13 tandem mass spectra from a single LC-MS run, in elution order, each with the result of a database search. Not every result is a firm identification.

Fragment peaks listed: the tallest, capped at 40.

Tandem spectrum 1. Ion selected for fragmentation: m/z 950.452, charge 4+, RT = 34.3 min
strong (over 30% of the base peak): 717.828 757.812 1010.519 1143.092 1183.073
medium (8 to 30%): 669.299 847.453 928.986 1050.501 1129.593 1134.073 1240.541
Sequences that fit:
#1 [TMT6plex]-RPHK[TMT6plex]EEEEEAYY[Phospho]PPAPPPYSETDSQASR, probability 0.45
#2 [TMT6plex]-RPHK[TMT6plex]EEEEEAYYPPAPPPY[Phospho]SETDSQASR, probability 0.05
#3 [TMT6plex]-RPHK[TMT6plex]EEEEEAY[Phospho]YPPAPPPYSETDSQASR, probability 0.05
Fragment annotation under the best match: 717.83: y13^2 | 1183.07: b15^2 | 669.30: y12^2 | 1050.50: b12^2 | 928.99: b11^2 | 847.45: b10^2 | 1240.54: y11

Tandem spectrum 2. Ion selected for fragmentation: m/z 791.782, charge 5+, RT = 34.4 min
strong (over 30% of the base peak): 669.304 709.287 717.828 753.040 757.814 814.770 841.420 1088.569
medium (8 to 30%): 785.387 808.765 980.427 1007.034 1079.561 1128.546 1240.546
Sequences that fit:
#1 [TMT6plex]-RRPHK[TMT6plex]EEEEEAYY[Phospho]PPAPPPYSETDSQASR, probability 0.45
#2 [TMT6plex]-RRPHK[TMT6plex]EEEEEAY[Phospho]YPPAPPPYSETDSQASR, probability 0.10
Fragment annotation under the best match: 717.83: y13^2 | 669.30: y12^2 | 1128.55: b13^2 | 1240.55: y11 | 980.43: y9 | 1007.03: b12^2

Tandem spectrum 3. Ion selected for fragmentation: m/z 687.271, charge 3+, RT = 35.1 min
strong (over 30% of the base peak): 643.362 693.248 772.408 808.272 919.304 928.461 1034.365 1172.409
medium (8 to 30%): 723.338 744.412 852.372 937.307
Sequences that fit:
#1 [TMT6plex]-ASSPAESS[Phospho]PEDSGY[Phospho]MR, probability 0.65
#2 [TMT6plex]-ASSPAES[Phospho]SPEDSGY[Phospho]MR, probability 0.15
Fragment annotation under the best match: 772.41: b6 | 1034.37: y8 | 808.27: y6 | 693.25: y5 | 643.36: b5 | 919.30: y7-H2O | 928.46: b8-H3PO4 | 937.31: y7 | 744.41: a6

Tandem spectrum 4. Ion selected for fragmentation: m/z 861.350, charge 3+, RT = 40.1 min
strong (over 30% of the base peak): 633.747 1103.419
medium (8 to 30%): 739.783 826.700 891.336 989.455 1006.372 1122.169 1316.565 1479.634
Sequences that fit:
#1 [TMT6plex]-NNWSEEDPDYPDY[Phospho]SGSQNR, probability 0.85
Fragment annotation: 1103.42: y9 | 633.75: y10^2 | 739.78: y12^2 | 1316.57: b9 | 891.34: y7 | 1479.63: b10 | 1006.37: y8 | 989.46: b6

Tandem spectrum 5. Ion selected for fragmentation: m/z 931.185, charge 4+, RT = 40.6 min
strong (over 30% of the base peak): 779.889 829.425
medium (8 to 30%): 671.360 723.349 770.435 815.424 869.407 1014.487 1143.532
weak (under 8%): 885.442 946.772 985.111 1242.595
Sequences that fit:
#1 [TMT6plex]-EPGRPTPTY[Phospho]HLVPNTS[Phospho]QSQVEEDVSSPPQR, probability 0.20
#2 [TMT6plex]-EPGRPTPTY[Phospho]HLVPNT[Phospho]SQSQVEEDVSSPPQR, probability 0.20
#3 [TMT6plex]-EPGRPTPTY[Phospho]HLVPNTSQS[Phospho]QVEEDVSSPPQR, probability 0.20
#4 [TMT6plex]-EPGRPT[Phospho]PTYHLVPNTS[Phospho]QSQVEEDVSSPPQR, probability 0.05
Fragment annotation under the best match: 829.43: b12^2 | 779.89: b11^2 | 671.36: y6 | 1143.53: y10 | 723.35: b10^2 | 1014.49: y9 | 885.44: y8 | 1242.60: y11

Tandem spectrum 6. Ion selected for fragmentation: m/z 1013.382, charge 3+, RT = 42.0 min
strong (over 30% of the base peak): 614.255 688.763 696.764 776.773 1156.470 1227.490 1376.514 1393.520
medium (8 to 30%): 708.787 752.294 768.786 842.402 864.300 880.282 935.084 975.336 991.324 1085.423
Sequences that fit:
#1 [TMT6plex]-DGGGPGGDY[Phospho]AAM[Oxidation]GAC[Carbamidomethyl]PASEQGY[Phospho]EEMR, probability 0.55
Fragment annotation: 688.76: y11^2 | 1227.49: b11 | 1376.51: y11 | 1156.47: b10 | 1085.42: b9 | 864.30: y6 | 768.79: y12^2 | 975.34: y7-NH3

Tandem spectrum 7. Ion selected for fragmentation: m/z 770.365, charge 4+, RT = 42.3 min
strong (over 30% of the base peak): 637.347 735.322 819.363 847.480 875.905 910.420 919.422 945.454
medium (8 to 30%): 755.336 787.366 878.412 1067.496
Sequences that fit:
#1 [TMT6plex]-M[Oxidation]K[TMT6plex]DC[Carbamidomethyl]EY[Phospho]QQISPGAAPLPAS[Phospho]PGAR, probability 0.90
Fragment annotation: 910.42: b10-H2O^2 | 819.36: b8^2 | 875.91: b9^2 | 847.48: y9-H3PO4 | 945.45: y9 | 735.32: y7 | 637.35: y7-H3PO4 | 919.42: b10^2 | 755.34: b7^2 | 1067.50: b14^2

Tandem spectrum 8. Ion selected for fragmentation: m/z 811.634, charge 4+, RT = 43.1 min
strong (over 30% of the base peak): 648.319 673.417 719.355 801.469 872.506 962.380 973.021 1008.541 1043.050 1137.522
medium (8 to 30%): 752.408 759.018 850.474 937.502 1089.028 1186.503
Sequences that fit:
#1 [TMT6plex]-SLGSVQAPSYGARPVSSAAS[Phospho]VY[Phospho]AGAGGSGSR, probability 0.85
Fragment annotation: 1137.52: y24-H3PO4^2 | 1043.05: b20-H3PO4^2 | 962.38: y10 | 872.51: b7 | 973.02: b18^2 | 1008.54: b19^2 | 719.36: y9 | 673.42: b5 | 801.47: b6 | 850.47: b15^2 | 1186.50: y24^2 | 752.41: b13^2 | 937.50: b17^2

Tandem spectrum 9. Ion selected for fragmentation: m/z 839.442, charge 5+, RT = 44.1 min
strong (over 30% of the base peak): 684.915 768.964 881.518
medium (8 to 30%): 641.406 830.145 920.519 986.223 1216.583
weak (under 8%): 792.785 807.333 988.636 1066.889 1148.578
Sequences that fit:
#1 [TMT6plex]-AK[TMT6plex]TQTPPVSPAPQPTEERLPSSPVY[Phospho]EDAASFK[TMT6plex], probability 0.55
Fragment annotation: 768.96: b11^2 | 684.92: b9^2 | 881.52: b13^2 | 641.41: b8^2 | 1216.58: y19^2 | 988.64: b5

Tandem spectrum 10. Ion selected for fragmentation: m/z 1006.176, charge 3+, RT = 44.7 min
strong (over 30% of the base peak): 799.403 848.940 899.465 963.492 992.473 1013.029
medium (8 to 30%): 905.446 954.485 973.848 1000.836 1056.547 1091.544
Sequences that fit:
#1 [TMT6plex]-MDK[TMT6plex]NASTFEDVTQVSSAY[Phospho]QK[TMT6plex], probability 0.90
Fragment annotation: 799.40: b10^2 | 1013.03: b14^2 | 992.47: y6 | 848.94: b11^2 | 963.49: b13^2 | 899.47: b12^2 | 954.49: b13-H2O^2 | 1056.55: b15^2 | 905.45: y5 | 1091.54: y7

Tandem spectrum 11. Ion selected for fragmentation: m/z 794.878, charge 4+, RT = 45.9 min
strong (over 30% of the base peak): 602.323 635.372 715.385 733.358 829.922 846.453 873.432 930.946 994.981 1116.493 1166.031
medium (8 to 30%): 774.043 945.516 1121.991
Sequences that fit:
#1 [TMT6plex]-SYK[TMT6plex]APYTC[Carbamidomethyl]GGDSDQY[Phospho]VLMSSPVGR, probability 0.90
Fragment annotation: 994.98: b14^2 | 930.95: b13^2 | 1116.49: b15^2 | 829.92: b11^2 | 602.32: y6 | 733.36: y7 | 846.45: y8 | 1166.03: b16^2 | 873.43: b12^2 | 635.37: b7^2 | 715.39: b8^2 | 945.52: y9

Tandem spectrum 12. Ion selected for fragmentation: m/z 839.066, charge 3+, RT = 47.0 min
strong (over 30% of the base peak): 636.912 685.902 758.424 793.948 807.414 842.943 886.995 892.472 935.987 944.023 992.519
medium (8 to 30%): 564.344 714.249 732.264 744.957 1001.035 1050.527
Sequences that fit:
#1 [Acetyl]-GDMANNSVAY[Phospho]SGVK[TMT6plex]NS[Phospho]LK[TMT6plex], probability 0.85
Fragment annotation: 793.95: y10-H3PO4^2 | 842.94: y10^2 | 935.99: y12^2 | 685.90: y8^2 | 892.47: y11^2 | 758.42: y9-H3PO4^2 | 636.91: y8-H3PO4^2 | 887.00: y12-H3PO4^2 | 807.41: y9^2 | 944.02: y13-H3PO4^2 | 1001.04: y14-H3PO4^2 | 564.34: y5^2 | 714.25: b7-H2O | 732.26: b7

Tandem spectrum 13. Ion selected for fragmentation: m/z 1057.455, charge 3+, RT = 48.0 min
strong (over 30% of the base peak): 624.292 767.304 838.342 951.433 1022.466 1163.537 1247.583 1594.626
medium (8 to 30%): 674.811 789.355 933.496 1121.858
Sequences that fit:
#1 [TMT6plex]-SSSSNLGADDGY[Phospho]MPMTPGAALAGSGSGSC[Carbamidomethyl]R, probability 0.80
#2 [TMT6plex]-SSSSNLGADDGYMPMT[Phospho]PGAALAGSGSGSC[Carbamidomethyl]R, probability 0.10
Fragment annotation under the best match: 1247.58: y14 | 624.29: y14^2 | 1594.63: b13 | 767.30: y8 | 838.34: y9 | 1022.47: y11 | 951.43: y10 | 1163.54: b10 | 674.81: y15^2 | 933.50: b8

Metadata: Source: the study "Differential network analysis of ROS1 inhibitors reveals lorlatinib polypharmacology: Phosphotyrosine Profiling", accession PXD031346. The analysed material came from Homo sapiens. The study compares four ROS1 tyrosine kinase inhibitors in a ROS1-fusion-positive lung cancer cell line to explain why lorlatinib is more potent in cells. Cells were treated for 3 h with 100 nM of each inhibitor or DMSO, and phosphotyrosine peptides from all conditions were multiplexed with TMT 11-plex labels for quantitative phosphoproteomics and differential network analysis. Conditions of this sample: strain: CUTO28; material: cells; health: ROS1-fusion-positive lung cancer; extract: phosphotyrosine peptides (immunoaffinity and IMAC enrichment); multiplexed conditions: four ROS1 inhibitors (including lorlatinib) and vehicle (DMSO), plus DMSO calibrator channel. Digestion protease: trypsin. Source instrument: Q Exactive.